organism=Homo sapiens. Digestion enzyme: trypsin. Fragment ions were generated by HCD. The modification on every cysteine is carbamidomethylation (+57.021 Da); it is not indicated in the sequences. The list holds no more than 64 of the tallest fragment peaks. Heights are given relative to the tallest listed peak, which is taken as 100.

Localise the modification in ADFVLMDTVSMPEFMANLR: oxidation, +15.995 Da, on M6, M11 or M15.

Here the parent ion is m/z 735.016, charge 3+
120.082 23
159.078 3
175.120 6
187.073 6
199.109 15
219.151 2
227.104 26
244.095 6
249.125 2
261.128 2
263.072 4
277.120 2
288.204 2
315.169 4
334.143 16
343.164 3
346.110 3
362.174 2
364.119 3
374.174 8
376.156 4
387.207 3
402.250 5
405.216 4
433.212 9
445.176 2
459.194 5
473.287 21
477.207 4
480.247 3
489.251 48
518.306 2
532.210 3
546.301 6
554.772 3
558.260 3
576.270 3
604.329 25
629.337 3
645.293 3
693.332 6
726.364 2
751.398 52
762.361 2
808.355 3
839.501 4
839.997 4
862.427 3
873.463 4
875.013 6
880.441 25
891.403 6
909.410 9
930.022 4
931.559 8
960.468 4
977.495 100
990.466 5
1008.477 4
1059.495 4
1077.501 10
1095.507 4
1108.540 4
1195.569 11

Modified at M6: ADFVLM(ox)DTVSMPEFMANLR. When tested against b6 at 693.332, b8 at 909.410 and y10 at 1195.569, the placement at M6 holds and the placement at M11 does not. When tested against y8²⁺ at 489.251, y6 at 751.398 and y8 at 977.495, the placement at M6 holds and the placement at M15 does not.

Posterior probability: 0.99
Marked peaks: {"175.120": "y1", "288.204": "y2", "402.250": "y3", "473.287": "y4", "604.329": "y5", "751.398": "y6", "880.441": "y7", "977.495": "y8", "489.251": "y8²⁺", "1108.540": "y9", "554.772": "y9²⁺", "1195.569": "y10", "187.073": "b2", "334.143": "b3", "433.212": "b4", "546.301": "b5", "693.332": "b6", "808.355": "b7", "909.410": "b8", "1008.477": "b9", "1095.507": "b10", "862.427": "y7-H2O", "960.468": "y8-NH3", "480.247": "y8-H2O²⁺", "629.337": "b6-CH4SO", "891.403": "b8-H2O", "990.466": "b9-H2O", "1077.501": "b10-H2O", "159.078": "a2", "405.216": "a4", "199.109": "int. PE-CO", "227.104": "int. PE", "249.125": "int. EF-CO", "261.128": "int. LM(ox)", "263.072": "int. M(ox)D", "277.120": "int. EF", "346.110": "int. M(ox)DT-H2O", "362.174": "int. DFV", "364.119": "int. M(ox)DT", "374.174": "int. PEF", "376.156": "int. LM(ox)D", "445.176": "int. SMPE", "477.207": "int. LM(ox)DT", "120.082": "immonium F"}